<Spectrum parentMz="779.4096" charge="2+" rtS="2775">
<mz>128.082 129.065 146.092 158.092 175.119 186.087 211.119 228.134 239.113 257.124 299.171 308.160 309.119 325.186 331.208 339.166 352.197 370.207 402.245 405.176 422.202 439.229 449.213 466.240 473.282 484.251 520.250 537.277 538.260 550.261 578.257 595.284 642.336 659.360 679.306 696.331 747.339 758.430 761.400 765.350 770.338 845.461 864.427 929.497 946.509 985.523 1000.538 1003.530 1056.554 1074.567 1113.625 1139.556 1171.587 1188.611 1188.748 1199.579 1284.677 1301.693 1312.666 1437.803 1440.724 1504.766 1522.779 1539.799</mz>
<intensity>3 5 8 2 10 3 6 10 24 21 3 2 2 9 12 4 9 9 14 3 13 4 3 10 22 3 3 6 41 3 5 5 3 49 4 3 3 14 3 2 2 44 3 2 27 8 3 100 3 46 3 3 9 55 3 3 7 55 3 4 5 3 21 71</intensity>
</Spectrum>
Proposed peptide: QQLNAGTSVWAAGVR
Confidence in the match: 99%
PTMs: none
Monoisotopic mass: 1556.8059 Da
Precursor error: -0.8 ppm
Share of listed intensity explained: 75%
Cleavages seen: 12 of 14
Source protein: Type II NADH:quinone oxidoreductase (SAV0941, Q99VE0)
Organism: Staphylococcus aureus
What each peak is: 129.065 is internal AG; 158.092 is y1-NH3; 175.119 is y1; 186.087 is internal NA; 228.134 is internal LN; 239.113 is b2-H2O; 257.124 is b2; 299.171 is internal LNA; 331.208 is y3; 352.197 is b3-H2O; 370.207 is b3; 402.245 is y4; 466.240 is b4-H2O; 473.282 is y5; 484.251 is b4; 537.277 is b5-H2O; 538.260 is b5-NH3; 595.284 is b6-NH3; 642.336 is y6-NH3; 659.360 is y6; 696.331 is b7-NH3; 758.430 is y7; 845.461 is y8; 946.509 is y9; 985.523 is y10-H2O; 1003.530 is y10; 1056.554 is y11-H2O; 1074.567 is y11; 1139.556 is b11-NH3; 1171.587 is y12-NH3; 1188.611 is y12; 1284.677 is y13-NH3; 1301.693 is y13

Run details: Species sampled: Staphylococcus aureus. Recorded for this sample: extract: insoluble protein fraction, trypsin digest. Protease: trypsin. The instrument in this experiment was Q Exactive.